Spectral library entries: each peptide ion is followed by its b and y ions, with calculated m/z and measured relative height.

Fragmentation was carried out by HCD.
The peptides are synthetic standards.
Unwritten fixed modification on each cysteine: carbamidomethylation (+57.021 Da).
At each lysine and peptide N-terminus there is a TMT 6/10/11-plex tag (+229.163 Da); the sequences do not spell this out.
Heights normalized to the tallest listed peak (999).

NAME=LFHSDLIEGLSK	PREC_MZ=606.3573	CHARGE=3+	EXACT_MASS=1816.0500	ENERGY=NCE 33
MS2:
314.194/70 [b3++]
343.254/20 [b1]
357.710/50 [b4++]
376.276/80 [y1]
415.224/999 [b5++]
463.308/210 [y2]
471.766/400 [b6++]
490.323/40 [b2]
528.308/40 [b7++]
576.392/40 [y3]
592.829/30 [b8++]
621.340/30 [b9++]
627.382/20 [b3]
633.413/140 [y4]
762.456/120 [y5]
829.441/30 [b5]
875.540/20 [y6]
942.525/20 [b6]
END

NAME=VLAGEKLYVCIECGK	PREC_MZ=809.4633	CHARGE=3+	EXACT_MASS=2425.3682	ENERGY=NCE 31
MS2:
329.239/639 [b1]
376.276/450 [y1]
433.297/350 [y2]
442.323/350 [b2]
513.360/230 [b3]
528.845/300 [b6++]
585.387/589 [b7++]
593.328/519 [y3]
666.918/999 [b8++]
699.424/180 [b5]
716.452/929 [b9++]
722.370/569 [y4]
796.468/669 [b10++]
835.455/330 [y5]
853.010/280 [b11++]
864.483/240 [y10++]
917.531/410 [b12++]
957.515/250 [y12++]
993.034/509 [y13++]
995.485/739 [y6]
1049.576/729 [y14++]
1094.554/430 [y7]
1257.617/350 [y8]
1370.701/140 [y9]
END

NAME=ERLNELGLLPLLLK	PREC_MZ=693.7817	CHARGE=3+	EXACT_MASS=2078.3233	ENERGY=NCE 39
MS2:
258.161/10 [b2++]
371.724/10 [b4++]
376.276/430 [y1]
406.794/190 [y5++]
436.245/110 [b5++]
463.336/20 [y6++]
489.360/589 [y2]
492.787/70 [b6++]
521.298/569 [b7++]
577.840/999 [b8++]
602.444/569 [y3]
634.382/809 [b9++]
682.909/140 [b10++]
715.528/210 [y4]
739.451/150 [b11++]
795.993/50 [b12++]
812.581/879 [y5]
861.066/10 [y13++]
871.484/30 [b5]
925.665/50 [y6]
984.568/20 [b6]
1041.589/130 [b7]
1095.770/20 [y8]
1154.673/170 [b8]
1267.757/140 [b9]
END

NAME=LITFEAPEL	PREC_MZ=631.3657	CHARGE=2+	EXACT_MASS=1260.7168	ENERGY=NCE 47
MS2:
132.102/80 [y1]
261.145/60 [y2]
343.254/999 [b1]
358.197/200 [y3]
456.338/639 [b2]
557.386/809 [b3]
704.454/350 [b4]
833.497/430 [b5]
904.534/50 [b6]
END

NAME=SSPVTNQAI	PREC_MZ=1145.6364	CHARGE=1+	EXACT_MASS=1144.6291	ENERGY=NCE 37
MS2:
132.102/30 [y1]
317.202/549 [b1]
404.234/999 [b2]
501.287/80 [b3]
600.355/619 [b4]
701.403/350 [b5]
742.409/30 [y7]
815.446/380 [b6]
943.505/290 [b7]
1014.542/100 [b8]
END

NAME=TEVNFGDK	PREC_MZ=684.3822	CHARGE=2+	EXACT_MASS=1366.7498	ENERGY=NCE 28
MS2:
331.218/140 [b1]
376.276/999 [y1]
460.260/320 [b2]
548.324/190 [y3]
559.329/230 [b3]
673.372/150 [b4]
695.393/230 [y4]
809.435/210 [y5]
820.440/150 [b5]
877.462/60 [b6]
908.504/160 [y6]
992.489/500 [b7]
1037.547/100 [y7]
END

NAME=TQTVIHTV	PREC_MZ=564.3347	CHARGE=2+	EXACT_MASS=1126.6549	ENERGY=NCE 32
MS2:
110.071/659 [imm(H)]
118.086/20 [y1]
219.134/120 [y2]
331.218/10 [b1]
356.193/230 [y3]
455.271/549 [b6++]
459.276/50 [b2]
469.277/30 [y4]
505.795/440 [b7++]
560.324/140 [b3]
659.393/569 [b4]
772.477/999 [b5]
909.536/50 [b6]
END

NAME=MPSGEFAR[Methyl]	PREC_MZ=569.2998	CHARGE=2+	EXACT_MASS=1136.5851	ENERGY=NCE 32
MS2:
189.135/599 [y1]
260.172/20 [y2]
361.211/999 [b1]
389.198/20 [y7++]
407.240/200 [y3]
458.263/10 [b2]
545.295/30 [b3]
593.304/20 [y5]
602.317/30 [b4]
680.336/30 [y6]
731.360/170 [b5]
777.389/420 [y7]
878.428/50 [b6]
949.465/30 [b7]
END

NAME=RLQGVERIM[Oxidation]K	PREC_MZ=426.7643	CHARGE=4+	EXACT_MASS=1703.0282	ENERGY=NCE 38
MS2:
193.639/204 [b1++]
250.181/45 [b2++]
314.211/68 [b3++]
342.721/159 [b4++]
356.887/522 [b7+++]
376.276/999 [y1]
392.256/409 [b5++]
394.582/68 [b8+++]
396.752/136 [y4++]
443.594/91 [b9+++]
456.777/818 [b6++]
461.273/250 [y5++]
499.355/250 [b2]
523.311/250 [y2]
534.827/91 [b7++]
539.318/250 [y7++]
603.347/23 [y8++]
664.887/91 [b9++]
912.546/68 [b6]
END

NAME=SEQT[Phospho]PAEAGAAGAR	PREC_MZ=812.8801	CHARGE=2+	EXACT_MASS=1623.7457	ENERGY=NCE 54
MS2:
175.119/979 [y1]
246.156/100 [y2]
303.178/120 [y3]
317.202/809 [b1]
374.215/150 [y4]
445.252/120 [y5]
446.245/999 [b2]
502.273/150 [y6]
573.310/450 [y7]
574.303/619 [b3]
702.353/80 [y8]
773.390/60 [y9]
870.443/260 [y10]
END